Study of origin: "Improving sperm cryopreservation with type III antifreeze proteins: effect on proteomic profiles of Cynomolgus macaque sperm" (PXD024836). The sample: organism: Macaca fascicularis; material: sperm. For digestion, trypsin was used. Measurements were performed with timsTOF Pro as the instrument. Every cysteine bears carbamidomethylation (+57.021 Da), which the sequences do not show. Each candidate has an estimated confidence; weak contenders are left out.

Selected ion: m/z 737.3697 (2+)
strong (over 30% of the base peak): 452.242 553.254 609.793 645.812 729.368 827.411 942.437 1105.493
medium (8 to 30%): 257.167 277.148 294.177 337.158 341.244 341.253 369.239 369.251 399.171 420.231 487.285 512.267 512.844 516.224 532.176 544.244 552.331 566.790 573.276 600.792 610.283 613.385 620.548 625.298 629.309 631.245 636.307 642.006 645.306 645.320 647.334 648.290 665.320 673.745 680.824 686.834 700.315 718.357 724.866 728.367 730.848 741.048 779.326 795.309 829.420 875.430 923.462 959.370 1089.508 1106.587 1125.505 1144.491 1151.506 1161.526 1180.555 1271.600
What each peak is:
y2 294.177
y4 452.242
y7 827.411
y8 942.437
y9 1105.493
y9++ 553.254
y10++ 609.793
y11++ 645.320
y12++ 680.824
b4 369.251
b6 647.334
b11 1180.555
y2-NH3 277.148
y9-H2O++ 544.244
y10-H2O++ 600.792
y11-H2O 1271.600
y11-H2O++ 636.307
a4 341.253
prec-H2O++ 728.367
Sequence: LAALYN[Deamidated]HHTGTFK, probability 99%
Modified residues: deamidation on N6 | Intensity explained: 45% | Neutral mass: 1472.725 Da | Order not fixed by the main ion series: H7-T9, G10-T11, F12-K13